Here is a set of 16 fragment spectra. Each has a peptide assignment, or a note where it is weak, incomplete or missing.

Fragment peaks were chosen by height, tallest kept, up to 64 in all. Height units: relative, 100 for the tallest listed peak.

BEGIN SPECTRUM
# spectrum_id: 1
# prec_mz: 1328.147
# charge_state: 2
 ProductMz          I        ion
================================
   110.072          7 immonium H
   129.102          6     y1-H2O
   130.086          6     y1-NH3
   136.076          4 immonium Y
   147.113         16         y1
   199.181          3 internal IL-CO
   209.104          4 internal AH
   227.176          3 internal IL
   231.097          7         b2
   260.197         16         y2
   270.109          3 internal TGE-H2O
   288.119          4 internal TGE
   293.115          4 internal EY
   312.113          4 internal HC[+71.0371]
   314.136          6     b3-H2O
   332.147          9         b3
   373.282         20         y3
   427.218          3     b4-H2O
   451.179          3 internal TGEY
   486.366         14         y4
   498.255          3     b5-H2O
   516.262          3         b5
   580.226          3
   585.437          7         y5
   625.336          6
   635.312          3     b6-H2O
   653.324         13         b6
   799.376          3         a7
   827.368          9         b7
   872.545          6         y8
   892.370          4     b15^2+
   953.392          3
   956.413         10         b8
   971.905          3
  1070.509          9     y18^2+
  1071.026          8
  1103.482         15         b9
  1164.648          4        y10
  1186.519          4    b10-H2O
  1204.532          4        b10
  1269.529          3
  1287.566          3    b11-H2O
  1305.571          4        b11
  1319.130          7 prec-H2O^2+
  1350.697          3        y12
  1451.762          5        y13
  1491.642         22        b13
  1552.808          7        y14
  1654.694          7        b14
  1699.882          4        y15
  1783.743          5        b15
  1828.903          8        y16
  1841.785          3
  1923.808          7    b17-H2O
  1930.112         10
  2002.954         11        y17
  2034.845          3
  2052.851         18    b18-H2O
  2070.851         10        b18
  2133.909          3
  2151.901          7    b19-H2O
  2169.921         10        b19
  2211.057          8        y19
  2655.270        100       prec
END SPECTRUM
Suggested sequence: TETIAHC[+71.0371]EFTTGEYEGTEVILLK
Probability: 90%
Source protein: 5'-methylthioadenosine/S-adenosylhomocysteine nucleosidase (mtnN, O32028)
Protein's organism: Bacillus subtilis

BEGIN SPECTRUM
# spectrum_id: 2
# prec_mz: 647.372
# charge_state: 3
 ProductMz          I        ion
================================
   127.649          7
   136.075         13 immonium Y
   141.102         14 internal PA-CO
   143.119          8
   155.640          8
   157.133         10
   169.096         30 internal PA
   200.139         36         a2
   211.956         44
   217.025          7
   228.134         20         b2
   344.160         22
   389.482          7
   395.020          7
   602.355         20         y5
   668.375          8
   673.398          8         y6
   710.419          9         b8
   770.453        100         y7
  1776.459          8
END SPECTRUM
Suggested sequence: NIGALAGLPYTVPAITVNR
Probability: 90%
Source protein: 3-ketoacyl-CoA thiolase (fadA, O32177)
Protein's organism: Bacillus subtilis

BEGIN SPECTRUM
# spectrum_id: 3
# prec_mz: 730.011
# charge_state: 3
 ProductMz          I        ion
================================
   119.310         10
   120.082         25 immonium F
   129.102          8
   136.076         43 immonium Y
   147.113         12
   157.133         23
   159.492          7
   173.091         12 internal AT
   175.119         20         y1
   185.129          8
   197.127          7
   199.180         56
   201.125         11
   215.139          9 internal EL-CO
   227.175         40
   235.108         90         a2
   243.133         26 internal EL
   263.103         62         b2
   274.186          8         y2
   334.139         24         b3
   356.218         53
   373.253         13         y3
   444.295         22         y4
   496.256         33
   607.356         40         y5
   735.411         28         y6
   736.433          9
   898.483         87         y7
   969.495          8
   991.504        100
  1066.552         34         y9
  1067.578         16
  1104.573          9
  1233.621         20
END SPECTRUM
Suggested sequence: DFATSELEDNPAYQYAVVR
Probability: 99%
Source protein: Glucose-6-phosphate isomerase (pgi, P80860)
Protein's organism: Bacillus subtilis

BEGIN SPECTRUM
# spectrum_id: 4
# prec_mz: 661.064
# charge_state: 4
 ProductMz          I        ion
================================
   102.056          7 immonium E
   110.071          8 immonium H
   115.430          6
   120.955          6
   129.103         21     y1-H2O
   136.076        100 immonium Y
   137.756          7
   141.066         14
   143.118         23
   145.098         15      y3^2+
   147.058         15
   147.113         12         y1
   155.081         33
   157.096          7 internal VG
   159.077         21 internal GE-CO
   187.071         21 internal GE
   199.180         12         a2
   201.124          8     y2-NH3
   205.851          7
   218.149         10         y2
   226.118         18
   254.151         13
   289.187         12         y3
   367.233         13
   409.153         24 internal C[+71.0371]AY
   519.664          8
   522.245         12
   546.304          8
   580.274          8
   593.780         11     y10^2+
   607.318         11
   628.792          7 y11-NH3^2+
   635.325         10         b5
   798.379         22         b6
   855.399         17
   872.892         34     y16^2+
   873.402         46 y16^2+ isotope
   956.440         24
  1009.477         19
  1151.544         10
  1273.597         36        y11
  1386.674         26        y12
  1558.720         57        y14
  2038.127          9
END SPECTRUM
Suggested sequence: LLC[+71.0371]AYYVGEGDISSQEMREHAAK
Probability: 90%
Source protein: Surfactin synthase subunit 1 (srfAA, P27206)
Protein's organism: Bacillus subtilis

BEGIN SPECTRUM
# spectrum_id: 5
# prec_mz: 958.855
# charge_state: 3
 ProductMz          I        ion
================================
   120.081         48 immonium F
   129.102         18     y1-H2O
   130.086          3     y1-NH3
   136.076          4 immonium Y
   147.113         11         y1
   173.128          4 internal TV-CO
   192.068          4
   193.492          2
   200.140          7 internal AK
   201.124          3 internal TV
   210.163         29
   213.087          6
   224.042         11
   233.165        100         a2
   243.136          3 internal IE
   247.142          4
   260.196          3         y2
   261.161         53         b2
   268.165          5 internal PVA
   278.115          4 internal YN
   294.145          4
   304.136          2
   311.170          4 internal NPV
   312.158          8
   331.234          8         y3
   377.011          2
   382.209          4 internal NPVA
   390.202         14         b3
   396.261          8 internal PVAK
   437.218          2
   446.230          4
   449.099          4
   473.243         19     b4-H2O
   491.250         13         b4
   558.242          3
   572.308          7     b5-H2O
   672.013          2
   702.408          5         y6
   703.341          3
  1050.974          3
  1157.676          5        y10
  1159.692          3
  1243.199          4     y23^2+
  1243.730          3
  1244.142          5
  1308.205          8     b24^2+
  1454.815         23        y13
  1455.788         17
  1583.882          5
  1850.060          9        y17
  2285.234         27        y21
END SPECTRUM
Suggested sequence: FIETVGTYNPVAKPAEVKIDEELALK
Probability: 90%
Source protein: Small ribosomal subunit protein bS16 (rpsP, P21474)
Protein's organism: Bacillus subtilis

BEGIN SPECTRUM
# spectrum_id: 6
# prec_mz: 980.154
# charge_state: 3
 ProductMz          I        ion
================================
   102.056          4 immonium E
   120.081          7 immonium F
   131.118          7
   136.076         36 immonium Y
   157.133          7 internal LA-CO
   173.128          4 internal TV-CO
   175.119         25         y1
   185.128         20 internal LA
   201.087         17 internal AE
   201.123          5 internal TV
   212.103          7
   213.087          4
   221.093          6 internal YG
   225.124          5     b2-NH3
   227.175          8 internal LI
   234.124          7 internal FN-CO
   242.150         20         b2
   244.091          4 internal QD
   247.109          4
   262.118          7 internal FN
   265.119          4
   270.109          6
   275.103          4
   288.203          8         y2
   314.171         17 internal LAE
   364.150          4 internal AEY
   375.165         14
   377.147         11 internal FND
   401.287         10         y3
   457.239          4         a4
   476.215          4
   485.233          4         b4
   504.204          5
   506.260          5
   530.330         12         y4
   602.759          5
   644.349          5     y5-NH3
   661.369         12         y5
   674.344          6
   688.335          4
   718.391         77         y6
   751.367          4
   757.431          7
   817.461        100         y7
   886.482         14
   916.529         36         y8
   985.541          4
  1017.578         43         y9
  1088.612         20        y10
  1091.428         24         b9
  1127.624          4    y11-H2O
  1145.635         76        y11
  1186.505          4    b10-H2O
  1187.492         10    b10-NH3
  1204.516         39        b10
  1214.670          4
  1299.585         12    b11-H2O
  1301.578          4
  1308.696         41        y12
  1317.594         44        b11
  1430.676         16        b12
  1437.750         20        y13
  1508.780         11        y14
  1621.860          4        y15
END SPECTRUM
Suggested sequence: LQDQFNDDDLILAEYGATVVGMEILR
Probability: 99%
Source protein: Global transcriptional regulator CodY (codY, P39779)
Protein's organism: Bacillus subtilis

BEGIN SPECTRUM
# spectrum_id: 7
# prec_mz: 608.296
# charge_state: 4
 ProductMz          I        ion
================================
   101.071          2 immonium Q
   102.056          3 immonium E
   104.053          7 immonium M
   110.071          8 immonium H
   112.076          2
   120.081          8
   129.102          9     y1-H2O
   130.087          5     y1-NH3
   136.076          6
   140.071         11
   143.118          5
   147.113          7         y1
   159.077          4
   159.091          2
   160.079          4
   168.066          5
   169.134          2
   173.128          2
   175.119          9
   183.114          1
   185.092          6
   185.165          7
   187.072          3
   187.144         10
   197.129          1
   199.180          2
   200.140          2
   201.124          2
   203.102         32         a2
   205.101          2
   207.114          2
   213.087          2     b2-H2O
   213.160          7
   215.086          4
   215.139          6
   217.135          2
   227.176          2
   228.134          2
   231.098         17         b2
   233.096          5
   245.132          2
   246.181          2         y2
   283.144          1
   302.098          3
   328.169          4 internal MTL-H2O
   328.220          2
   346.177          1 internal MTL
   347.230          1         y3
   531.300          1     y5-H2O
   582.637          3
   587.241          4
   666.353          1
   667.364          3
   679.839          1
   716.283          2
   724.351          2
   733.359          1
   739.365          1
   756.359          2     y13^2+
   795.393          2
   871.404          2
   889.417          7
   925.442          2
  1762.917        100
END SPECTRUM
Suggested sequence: TEMTLLMVHAQDHLM[+15.9949]NAMTVK
Probability: 55%
Lower-ranked matches: TEMTLLMVHAQDHLMNAM[+15.9949]TVK, 20%; TEMTLLM[+15.9949]VHAQDHLMNAMTVK, 10%
Source protein: Lichenan-specific phosphotransferase enzyme IIA component (licA, P46319)
Protein's organism: Bacillus subtilis

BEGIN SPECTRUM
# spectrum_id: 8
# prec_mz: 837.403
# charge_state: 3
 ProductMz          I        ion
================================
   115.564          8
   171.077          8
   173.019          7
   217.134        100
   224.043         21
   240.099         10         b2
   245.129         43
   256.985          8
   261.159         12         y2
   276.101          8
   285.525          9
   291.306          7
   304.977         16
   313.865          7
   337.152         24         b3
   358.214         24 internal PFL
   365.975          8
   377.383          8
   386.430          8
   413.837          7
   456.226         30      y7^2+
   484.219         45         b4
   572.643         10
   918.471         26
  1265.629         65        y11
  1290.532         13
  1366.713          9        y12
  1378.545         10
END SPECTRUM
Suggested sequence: [-17.0265]-QQPFLLMEC[+71.0371]TPSAVNWHNVNK
Probability: 90%
Source protein: Beta-galactosidase GanA (ganA, O07012)
Protein's organism: Bacillus subtilis

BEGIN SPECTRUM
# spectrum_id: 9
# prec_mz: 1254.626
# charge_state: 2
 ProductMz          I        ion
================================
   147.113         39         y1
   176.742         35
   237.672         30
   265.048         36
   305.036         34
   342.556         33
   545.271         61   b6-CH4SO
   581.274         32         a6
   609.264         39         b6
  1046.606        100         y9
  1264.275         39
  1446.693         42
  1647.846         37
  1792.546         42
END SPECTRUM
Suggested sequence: AIGYGM[+15.9949]PGVTVNGNDPLEVYQAVK
Probability: 60%

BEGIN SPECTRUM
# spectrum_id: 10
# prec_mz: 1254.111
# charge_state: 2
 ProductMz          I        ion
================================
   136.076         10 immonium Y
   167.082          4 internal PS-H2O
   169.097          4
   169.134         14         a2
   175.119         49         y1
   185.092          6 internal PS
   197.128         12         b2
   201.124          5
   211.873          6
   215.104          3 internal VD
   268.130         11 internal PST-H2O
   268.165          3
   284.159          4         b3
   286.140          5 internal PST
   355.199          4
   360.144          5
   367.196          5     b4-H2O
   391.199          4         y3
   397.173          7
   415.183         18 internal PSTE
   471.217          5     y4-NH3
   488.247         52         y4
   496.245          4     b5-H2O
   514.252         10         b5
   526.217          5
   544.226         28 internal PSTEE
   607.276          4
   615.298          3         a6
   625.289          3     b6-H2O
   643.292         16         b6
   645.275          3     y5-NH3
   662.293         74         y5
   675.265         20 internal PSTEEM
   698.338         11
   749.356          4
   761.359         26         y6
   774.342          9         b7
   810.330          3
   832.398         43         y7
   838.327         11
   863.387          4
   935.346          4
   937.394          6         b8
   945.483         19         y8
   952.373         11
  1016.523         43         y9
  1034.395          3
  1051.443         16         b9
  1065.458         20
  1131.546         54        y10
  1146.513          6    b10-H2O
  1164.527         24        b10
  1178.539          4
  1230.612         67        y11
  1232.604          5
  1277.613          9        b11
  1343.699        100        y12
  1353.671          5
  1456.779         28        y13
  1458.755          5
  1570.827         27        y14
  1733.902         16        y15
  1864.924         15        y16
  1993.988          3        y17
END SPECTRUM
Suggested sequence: VPSTEEMYNIIVDALAVC[+71.0371]PTDR
Probability: 90%
Source protein: 5-methyltetrahydropteroyltriglutamate--homocysteine methyltransferase (metE, P80877)
Protein's organism: Bacillus subtilis

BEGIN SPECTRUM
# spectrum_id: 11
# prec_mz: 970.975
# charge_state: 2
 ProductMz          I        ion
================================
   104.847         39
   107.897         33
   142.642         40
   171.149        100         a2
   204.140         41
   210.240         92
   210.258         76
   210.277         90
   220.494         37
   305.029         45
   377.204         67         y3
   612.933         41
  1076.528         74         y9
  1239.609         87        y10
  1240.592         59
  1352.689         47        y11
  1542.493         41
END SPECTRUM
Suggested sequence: VVGDM[+15.9949]ALYMVQNNLTEK
Probability: 90%
Source protein: Pyruvate carboxylase (pyc, Q9KWU4)
Protein's organism: Bacillus subtilis

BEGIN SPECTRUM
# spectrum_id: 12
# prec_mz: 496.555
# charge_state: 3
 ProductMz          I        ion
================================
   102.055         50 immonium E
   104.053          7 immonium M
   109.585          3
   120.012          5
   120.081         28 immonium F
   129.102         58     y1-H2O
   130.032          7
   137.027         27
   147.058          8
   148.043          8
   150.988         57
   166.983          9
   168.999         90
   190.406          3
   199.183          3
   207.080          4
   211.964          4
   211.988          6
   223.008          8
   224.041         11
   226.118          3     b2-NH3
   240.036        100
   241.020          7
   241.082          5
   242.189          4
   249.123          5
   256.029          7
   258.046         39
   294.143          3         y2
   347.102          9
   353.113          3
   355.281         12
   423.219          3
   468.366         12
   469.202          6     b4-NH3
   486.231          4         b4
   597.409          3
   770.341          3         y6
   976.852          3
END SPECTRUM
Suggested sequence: KNENMTFEEAM[+15.9949]K
Probability: 90%
Source protein: Exodeoxyribonuclease 7 small subunit (xseB, P54522)
Protein's organism: Bacillus subtilis

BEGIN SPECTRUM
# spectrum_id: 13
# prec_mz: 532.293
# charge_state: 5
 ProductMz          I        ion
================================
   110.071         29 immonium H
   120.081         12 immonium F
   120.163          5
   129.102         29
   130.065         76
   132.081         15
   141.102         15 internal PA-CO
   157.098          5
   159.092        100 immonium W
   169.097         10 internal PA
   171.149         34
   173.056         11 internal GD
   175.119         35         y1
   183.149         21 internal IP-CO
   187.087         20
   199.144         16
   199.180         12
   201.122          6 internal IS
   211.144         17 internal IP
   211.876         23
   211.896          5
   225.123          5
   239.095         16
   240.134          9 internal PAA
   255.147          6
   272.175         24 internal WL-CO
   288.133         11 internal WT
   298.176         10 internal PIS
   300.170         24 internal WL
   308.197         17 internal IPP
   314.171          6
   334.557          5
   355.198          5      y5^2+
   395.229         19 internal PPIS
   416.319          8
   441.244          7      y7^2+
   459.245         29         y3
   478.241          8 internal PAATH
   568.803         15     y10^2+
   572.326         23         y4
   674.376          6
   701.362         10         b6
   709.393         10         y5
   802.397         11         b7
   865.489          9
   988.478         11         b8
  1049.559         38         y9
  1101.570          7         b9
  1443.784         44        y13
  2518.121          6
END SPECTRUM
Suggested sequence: KLTGDWTWLIPPISPAATHIFHR
Probability: 99%
Source protein: Nitric oxide synthase oxygenase (nos, O34453)
Protein's organism: Bacillus subtilis

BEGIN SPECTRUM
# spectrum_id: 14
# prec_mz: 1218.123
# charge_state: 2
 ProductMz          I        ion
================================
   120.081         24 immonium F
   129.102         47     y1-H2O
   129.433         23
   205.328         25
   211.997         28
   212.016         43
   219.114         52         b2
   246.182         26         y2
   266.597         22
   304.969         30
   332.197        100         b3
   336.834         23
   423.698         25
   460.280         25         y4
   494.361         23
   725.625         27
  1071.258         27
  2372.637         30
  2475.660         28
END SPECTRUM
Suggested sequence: FALIDESKVDQEMLDQIDVVK
Probability: 60%

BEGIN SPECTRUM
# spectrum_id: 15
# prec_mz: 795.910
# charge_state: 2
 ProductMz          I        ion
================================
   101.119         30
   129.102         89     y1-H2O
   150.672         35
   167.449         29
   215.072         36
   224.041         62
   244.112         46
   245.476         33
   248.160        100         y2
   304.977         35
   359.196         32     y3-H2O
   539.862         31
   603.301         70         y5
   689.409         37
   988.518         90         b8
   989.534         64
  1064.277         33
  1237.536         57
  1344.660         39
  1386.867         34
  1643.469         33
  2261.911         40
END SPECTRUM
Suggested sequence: RFVQQVTEPEETK
Probability: 60%

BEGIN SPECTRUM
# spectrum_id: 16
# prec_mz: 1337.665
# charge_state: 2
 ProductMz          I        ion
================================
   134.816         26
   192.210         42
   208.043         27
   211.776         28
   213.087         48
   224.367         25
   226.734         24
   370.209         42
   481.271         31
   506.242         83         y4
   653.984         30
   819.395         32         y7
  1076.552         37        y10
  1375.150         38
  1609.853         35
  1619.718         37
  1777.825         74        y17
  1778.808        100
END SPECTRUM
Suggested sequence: ESIAQIAAISAADEEVGSLIAEAMER
Probability: 60%

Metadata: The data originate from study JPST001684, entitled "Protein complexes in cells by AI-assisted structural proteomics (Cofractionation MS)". Derived from Bacillus subtilis subsp. subtilis str. 168. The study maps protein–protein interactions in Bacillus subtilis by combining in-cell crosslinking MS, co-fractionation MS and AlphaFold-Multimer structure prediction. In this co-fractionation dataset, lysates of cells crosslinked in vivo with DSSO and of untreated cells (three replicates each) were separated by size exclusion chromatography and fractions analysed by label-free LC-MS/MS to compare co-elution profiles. The sample was digested using trypsin. Analysis was carried out on Q Exactive.